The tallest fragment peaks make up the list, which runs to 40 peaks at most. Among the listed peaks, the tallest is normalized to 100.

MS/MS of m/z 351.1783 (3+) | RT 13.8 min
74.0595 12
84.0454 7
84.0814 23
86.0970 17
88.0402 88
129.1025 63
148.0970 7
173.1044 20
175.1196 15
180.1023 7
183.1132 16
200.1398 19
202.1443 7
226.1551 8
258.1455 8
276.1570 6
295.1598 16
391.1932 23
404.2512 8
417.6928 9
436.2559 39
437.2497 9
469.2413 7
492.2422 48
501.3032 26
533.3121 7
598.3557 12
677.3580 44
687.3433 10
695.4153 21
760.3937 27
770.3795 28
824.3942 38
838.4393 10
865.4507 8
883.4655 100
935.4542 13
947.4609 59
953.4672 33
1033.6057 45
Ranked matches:
  NLM(ox)GKTSER (prob. 0.99)
Chemical formula: C41H74N14O16S
Monoisotopic mass: 1050.5128 Da
Precursor error: +0.3 ppm
Explained intensity: 29%
Bond coverage: 6 of 8
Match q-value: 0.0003
Protein: Transcription factor 12 (TCF12, Q99081)
Residues: 106-114
Observed mass: 1050.513 Da
Ions assigned:
175.12  y1
391.19  y3
492.24  y4
677.36  y6
824.39  y7
469.24  y8(2+)
760.39  y7-CH4SO
200.14  a2
74.06  immonium T
84.05  immonium E-H2O
84.08  immonium K-NH3
86.10  immonium L/I

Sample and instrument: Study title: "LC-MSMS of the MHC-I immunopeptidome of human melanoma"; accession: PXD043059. Taxonomy: Homo sapiens. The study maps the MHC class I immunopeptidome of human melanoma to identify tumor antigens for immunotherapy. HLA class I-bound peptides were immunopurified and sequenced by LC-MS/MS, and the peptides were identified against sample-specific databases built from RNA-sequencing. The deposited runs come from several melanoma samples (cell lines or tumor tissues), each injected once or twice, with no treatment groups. Sample details: extract: MHC class I immunoprecipitated peptides. Protease: none. The spectra were recorded on orbitrap.